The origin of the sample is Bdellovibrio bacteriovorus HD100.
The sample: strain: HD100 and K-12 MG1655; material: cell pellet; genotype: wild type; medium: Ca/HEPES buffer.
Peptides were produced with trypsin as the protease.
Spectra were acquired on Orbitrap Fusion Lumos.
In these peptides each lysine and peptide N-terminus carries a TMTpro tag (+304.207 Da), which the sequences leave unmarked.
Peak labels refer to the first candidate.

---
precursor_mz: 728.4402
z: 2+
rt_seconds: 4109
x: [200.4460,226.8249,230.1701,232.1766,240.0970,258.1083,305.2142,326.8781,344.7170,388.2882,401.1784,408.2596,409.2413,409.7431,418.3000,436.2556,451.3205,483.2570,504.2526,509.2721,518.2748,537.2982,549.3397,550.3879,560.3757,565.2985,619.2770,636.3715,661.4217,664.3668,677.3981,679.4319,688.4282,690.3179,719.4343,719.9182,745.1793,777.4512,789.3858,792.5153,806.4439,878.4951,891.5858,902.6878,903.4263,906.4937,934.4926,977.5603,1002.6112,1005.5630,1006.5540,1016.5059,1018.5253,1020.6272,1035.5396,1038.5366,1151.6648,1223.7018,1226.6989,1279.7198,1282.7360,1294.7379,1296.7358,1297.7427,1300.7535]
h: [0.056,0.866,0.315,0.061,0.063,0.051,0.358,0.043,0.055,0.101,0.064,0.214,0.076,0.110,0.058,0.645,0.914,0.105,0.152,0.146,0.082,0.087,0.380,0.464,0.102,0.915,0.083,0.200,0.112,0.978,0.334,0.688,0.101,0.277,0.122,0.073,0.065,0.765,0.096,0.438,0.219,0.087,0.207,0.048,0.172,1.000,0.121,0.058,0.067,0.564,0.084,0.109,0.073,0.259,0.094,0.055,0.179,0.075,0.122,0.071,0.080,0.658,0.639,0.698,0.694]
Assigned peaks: {"305.21": "intact tag", "408.26": "a1", "436.26": "b1", "451.32": "y1", "537.30": "a2", "550.39": "y2", "565.30": "b2", "636.37": "a3", "661.42": "y3-H2O", "664.37": "b3", "679.43": "y3", "719.43": "prec-H2O++", "777.45": "b4", "792.52": "y4", "878.50": "a5", "891.59": "y5", "906.49": "b5", "1002.61": "y6-H2O", "1005.56": "b6", "1020.63": "y6"}
Putative peptide: MEVIEVK (99%)
Mods: only the fixed ones; Calculated mass: 1454.8664 Da; Mass error: -0.4 ppm; Share of listed intensity explained: 53%; Backbone bonds with an ion: 6 of 6; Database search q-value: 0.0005; Protein's organism: Bdellovibrio bacteriovorus; Order not shown by the fragments: none
Looks chimeric with: MIQEQTMLNVADNSGAR (3+, m/z 728.03): y5 504.25, b2 549.34, y6 619.28, b3 677.40, y7 690.32, y8 789.39, b4 806.44, y9 903.43